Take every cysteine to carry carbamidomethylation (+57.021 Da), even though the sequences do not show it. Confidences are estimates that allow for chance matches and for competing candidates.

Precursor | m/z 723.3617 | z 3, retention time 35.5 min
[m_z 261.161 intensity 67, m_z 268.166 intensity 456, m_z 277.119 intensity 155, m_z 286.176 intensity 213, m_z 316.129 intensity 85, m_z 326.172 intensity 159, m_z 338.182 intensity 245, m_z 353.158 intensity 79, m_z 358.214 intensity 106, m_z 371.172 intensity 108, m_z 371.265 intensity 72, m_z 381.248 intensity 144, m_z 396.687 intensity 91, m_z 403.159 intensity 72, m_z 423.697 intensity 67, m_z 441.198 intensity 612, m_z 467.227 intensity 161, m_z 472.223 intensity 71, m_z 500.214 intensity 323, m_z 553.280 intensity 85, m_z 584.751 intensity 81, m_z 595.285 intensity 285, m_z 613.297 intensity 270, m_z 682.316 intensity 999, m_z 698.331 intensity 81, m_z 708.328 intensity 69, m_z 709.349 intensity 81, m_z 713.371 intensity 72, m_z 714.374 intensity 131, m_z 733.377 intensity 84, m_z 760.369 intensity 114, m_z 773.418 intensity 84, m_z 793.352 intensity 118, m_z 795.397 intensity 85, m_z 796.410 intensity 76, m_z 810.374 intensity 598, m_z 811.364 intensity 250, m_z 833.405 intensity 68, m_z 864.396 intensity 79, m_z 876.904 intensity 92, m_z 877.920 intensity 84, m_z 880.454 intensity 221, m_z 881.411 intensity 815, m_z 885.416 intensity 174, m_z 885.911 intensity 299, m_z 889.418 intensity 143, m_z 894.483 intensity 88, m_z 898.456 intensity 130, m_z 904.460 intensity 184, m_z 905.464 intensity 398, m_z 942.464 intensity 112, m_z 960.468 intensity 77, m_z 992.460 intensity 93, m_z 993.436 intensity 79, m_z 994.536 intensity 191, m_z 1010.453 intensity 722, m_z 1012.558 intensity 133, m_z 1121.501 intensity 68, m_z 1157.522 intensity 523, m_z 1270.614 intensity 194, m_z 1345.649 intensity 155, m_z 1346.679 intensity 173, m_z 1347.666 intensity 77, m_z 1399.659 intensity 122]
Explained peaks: y(2) +YR 338.182; y(3) +E 467.227; y(4) +Q 595.285; y(5) +S 682.316; y(6) +Q 810.374; y(7) +A 881.411; y(8) +E 1010.453; y(9) +F 1157.522; y(10) +L 1270.614; y(11) +E 1399.659; y(14) 2+ +PSW 885.416; b(3) +VVS 286.176; b(8) 898.456; y(6)-H2O 2+ 396.687; y(7)-NH3 864.396; y(8)-NH3 993.436; y(14)-NH3 2+ 876.904; b(3)-H2O 268.166; b(4)-H2O 381.248; b(8)-H2O 880.454; int(LF) 261.161; int(FE) 277.119; int(WE) 316.129; int(PSW-H2O) 353.158; int(PSW) 371.172; int(SWE) 403.159; int(PSWE) 500.214; int(PSWEL) 613.297; int(PSWELF) 760.369; y(14) 2+ isotope 885.911
Peptide call: VVSLPSWELFEAQSQEYR
ID confidence: confident, 99%
Other candidates: none in contention
Elemental formula: C99H146N24O31
Monoisotopic mass: 2167.0586 Da
Bonds covered: 12 of 17
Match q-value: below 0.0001
Source protein: Transketolase (tkt, Q1CVV7)
Residues: 597-614

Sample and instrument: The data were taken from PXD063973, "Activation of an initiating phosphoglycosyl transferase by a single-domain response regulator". Species of origin: Myxococcus xanthus DK 1622. Conditions of this sample: strain: DK1622 background; material: cells. Digest: trypsin. The peptide ions were fragmented by HCD; the mass spectrometer was Orbitrap Exploris 480.